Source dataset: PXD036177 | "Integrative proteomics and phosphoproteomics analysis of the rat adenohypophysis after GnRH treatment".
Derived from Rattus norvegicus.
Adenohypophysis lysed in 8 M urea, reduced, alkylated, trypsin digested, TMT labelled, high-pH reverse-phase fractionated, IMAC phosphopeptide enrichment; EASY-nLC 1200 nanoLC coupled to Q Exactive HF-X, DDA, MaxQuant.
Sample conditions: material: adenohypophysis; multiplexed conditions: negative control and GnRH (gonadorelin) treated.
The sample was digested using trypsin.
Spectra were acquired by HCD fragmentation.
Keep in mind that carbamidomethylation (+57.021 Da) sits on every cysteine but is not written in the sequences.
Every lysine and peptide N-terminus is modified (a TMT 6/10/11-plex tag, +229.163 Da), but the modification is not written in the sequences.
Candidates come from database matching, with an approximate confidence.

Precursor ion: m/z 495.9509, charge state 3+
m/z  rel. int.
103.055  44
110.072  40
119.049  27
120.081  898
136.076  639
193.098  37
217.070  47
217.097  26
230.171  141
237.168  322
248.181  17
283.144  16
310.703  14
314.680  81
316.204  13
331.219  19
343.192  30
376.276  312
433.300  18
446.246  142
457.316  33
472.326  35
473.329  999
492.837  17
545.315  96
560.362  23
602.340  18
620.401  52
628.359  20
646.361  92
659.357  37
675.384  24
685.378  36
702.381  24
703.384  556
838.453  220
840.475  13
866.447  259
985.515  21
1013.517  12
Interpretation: TDVTGYFPK
Certainty: very high, 99%
Other possibilities: -
Mods: only the fixed ones; Monoisotopic mass: 1484.8281 Da; Error: +1.9 ppm; Explained intensity: 89%; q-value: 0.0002; Taxon: Rattus norvegicus; Measured neutral mass: 1484.831 Da; Order taken from the database: none
Marked peaks: y_2 (473.329), imm(F) (120.081), imm(Y) (136.076), b_5 (703.384), y_2^2 (237.168), y_1 (376.276), b_6 (866.447), a_6 (838.453), b_2 (446.246), tag ion (230.171), b_3 (545.315), b_4 (646.361), y_3 (620.401), b_5-H2O (685.378), a_5 (675.384), a_7 (985.515), b_1 (331.219), y_3^2 (310.703), b_7 (1013.517)